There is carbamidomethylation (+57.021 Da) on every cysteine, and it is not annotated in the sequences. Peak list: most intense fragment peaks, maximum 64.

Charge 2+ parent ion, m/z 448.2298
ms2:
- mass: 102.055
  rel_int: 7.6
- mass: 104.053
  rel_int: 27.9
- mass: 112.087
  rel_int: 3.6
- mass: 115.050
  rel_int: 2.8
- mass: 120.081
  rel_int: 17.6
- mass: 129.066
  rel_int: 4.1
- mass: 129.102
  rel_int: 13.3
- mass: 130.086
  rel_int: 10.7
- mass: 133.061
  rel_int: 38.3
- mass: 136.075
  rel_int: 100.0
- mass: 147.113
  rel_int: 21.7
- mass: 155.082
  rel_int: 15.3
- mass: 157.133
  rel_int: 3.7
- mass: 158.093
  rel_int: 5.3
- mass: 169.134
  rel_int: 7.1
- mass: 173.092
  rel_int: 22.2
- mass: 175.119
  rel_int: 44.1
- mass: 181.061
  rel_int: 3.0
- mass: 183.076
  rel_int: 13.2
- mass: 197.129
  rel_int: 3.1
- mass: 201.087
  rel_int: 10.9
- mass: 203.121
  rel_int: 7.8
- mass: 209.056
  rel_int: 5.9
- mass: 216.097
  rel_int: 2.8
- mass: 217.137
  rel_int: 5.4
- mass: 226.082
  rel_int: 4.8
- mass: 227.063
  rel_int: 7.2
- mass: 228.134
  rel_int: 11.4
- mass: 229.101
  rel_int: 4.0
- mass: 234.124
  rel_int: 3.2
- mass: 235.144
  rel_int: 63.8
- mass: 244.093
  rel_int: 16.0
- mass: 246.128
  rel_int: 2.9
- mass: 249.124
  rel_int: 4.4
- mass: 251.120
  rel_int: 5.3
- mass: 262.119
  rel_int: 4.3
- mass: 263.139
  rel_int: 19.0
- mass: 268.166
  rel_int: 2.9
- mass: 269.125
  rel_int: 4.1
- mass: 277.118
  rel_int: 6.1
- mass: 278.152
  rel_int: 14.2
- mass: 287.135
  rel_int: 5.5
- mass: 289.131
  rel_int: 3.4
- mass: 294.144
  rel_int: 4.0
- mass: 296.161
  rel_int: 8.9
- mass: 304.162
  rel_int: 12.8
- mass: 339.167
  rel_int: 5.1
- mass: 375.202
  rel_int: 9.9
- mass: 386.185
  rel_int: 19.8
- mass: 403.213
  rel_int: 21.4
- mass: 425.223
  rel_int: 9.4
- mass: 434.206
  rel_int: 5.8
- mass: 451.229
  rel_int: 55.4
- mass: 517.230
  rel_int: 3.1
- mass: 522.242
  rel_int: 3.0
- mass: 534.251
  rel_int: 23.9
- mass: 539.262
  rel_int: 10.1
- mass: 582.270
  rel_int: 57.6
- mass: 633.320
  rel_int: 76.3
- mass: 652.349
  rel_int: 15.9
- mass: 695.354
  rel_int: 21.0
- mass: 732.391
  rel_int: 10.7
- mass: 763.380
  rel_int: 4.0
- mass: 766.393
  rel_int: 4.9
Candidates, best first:
1) YVVMPMR | very high
Formula: C40H66N10O9S2
Intensity explained: 44%
Cleavages seen: 5 of 6
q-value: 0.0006
Organism: Cupriavidus metallidurans
Precursor neutral mass: 894.445 Da
Ion assignments: imm M at 104.053, imm R-NH3 at 112.087, imm Y at 136.075, y1-NH3 at 158.093, y1 at 175.119, internal-MP at 229.101, a2 at 235.144, b2 at 263.139, y2-NH3 at 289.131, y3-NH3 at 386.185, y3 at 403.213, y4-NH3 at 517.230, y4 at 534.251, y5 at 633.320, y6 at 732.391
Likely interfering peptide: EALMFER (2+), giving b2 at 201.087, y2 at 304.162, y3 at 451.229, y4 at 582.270, y5 at 695.354, y6 at 766.393

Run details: This sample is of Cupriavidus metallidurans CH34 origin. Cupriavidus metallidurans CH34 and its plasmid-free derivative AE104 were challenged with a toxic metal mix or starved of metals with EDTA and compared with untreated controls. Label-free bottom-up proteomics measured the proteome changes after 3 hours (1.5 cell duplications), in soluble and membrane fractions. Protein cleavage by trypsin. MS2 spectra: HCD, acquired on Orbitrap Exploris 480.